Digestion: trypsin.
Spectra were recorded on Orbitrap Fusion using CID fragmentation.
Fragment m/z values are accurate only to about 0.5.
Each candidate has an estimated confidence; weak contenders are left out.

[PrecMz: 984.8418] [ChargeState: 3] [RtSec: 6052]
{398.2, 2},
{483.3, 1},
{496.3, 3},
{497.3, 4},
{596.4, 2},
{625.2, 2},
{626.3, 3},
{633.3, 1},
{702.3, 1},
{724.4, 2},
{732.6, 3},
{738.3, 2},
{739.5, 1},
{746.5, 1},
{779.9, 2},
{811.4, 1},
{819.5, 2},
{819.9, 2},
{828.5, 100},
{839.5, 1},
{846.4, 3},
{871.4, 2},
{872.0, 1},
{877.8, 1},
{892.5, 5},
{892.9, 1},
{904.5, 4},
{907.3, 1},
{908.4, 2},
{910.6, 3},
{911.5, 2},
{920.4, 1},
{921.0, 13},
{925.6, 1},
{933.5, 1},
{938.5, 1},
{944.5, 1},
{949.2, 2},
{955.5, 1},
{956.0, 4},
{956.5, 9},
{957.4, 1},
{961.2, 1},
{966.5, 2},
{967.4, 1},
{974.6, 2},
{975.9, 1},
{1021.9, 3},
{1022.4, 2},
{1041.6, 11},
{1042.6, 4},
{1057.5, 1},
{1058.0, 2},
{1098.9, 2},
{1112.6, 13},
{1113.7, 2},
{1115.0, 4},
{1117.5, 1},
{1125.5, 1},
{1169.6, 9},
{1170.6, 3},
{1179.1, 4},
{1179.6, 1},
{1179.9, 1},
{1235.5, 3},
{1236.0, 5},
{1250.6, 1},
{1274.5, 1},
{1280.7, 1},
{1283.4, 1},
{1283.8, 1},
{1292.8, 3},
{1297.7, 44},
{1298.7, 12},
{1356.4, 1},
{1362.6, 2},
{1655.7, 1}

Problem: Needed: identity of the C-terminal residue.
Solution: Lysine [K].

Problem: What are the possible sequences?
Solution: AAVQILQDAMAGKPPPNYLQNVQEQTK (confident)

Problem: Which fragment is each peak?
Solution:
596.4  b6+
724.4  b7+
819.5  y14-H2O++
828.5  y14++
846.4  y7+
904.5  y24+++
910.6  b9+
911.5  b9+ isotope
921.0  y16++
956.5  y17++ or y8-H2O+
974.6  y8+
1021.9  y18++
1041.6  b10+
1042.6  b10+ isotope
1058.0  y19++
1112.6  b11+
1113.7  b11+ isotope
1115.0  y20++
1169.6  b12+
1170.6  b12+ isotope
1179.1  y21++
1235.5  y22++
1297.7  b13+
1298.7  b13+ isotope

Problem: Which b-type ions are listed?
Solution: b6, b7, b9, b10, b11, b12 and b13.

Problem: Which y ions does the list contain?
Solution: y7, y8, y14, y16, y18, y19, y20, y21, y22 and y24.

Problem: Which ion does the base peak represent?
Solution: The signal at m/z 828.5 is annotated y14++: the last 14 residues (PPPNYLQNVQEQTK), charge 2+.

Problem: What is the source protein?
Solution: Peroxin-14 (AB1Y20_010780, A0AB34ISA7), residues 137 to 163.